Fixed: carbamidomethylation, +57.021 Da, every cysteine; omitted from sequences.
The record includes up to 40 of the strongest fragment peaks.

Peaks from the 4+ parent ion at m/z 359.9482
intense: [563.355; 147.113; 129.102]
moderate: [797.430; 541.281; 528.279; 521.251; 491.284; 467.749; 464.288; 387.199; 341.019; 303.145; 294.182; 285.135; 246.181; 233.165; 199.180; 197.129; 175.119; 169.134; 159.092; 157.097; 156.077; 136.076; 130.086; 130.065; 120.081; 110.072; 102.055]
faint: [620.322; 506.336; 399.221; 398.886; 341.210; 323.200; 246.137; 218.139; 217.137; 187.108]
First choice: ELLFHHEWVVK (confident)
Mods: none
Chemical formula: C70H101N17O16
Calculated monoisotopic mass: 1435.7612 Da
Matched intensity: 42%
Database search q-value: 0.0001
Organism: Homo sapiens
Measured neutral mass: 1435.764 Da
Order taken from the database: E1-L2, H6-V9
Annotation:
102.055 → a(1)+
110.072 → immonium H
120.081 → immonium F
129.102 → y(1)-H2O+
130.086 → y(1)-NH3+
147.113 → y(1)+
159.092 → immonium W
246.181 → y(2)+
398.886 → y(9)+++
399.221 → y(6)++
467.749 → y(7)++
541.281 → y(8)++
797.430 → y(6)+

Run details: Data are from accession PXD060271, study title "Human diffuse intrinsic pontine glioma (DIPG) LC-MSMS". The sample was prepared from Homo sapiens. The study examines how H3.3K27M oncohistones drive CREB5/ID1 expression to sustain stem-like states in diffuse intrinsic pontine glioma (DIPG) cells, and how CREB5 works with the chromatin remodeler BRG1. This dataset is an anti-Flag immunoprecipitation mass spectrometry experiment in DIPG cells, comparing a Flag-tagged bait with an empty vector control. The digest was prepared with trypsin. How were the spectra acquired? On Q Exactive HF, using HCD.